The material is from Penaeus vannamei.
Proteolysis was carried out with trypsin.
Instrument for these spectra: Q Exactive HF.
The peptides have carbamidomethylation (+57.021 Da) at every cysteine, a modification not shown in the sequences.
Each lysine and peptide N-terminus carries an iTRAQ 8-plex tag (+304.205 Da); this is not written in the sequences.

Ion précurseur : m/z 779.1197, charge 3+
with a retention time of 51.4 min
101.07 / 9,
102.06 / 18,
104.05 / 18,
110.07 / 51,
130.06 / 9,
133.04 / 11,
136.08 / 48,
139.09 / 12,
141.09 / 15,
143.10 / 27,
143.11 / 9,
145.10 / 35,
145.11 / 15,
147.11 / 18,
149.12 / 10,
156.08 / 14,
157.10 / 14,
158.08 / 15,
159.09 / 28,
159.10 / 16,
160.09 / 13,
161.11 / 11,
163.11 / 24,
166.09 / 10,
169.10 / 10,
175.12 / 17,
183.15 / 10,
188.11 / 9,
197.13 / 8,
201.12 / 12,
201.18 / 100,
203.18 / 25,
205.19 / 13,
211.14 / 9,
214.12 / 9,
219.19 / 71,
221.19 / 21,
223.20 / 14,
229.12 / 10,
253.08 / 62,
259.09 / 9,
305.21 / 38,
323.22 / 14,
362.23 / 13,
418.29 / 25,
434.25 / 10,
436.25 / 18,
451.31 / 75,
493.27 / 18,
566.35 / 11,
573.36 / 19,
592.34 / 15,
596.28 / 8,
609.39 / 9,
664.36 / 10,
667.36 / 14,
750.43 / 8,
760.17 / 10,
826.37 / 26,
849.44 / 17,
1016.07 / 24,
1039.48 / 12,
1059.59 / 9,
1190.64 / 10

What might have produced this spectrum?
GMVQELLDFKDK
Reliability: 0.99

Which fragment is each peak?
101.07: immonium Q, 102.06: immonium E, 104.05: immonium M, 305.21: intact tag, 362.23: b1, 451.31: y1, 493.27: b2, 566.35: y2, 573.36: y4++, 592.34: b3, 849.44: b5, 1190.64: b8

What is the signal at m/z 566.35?
Ion: y2. m/z: 566.35. Corresponds to the last 2 residues (DK), charge 1+.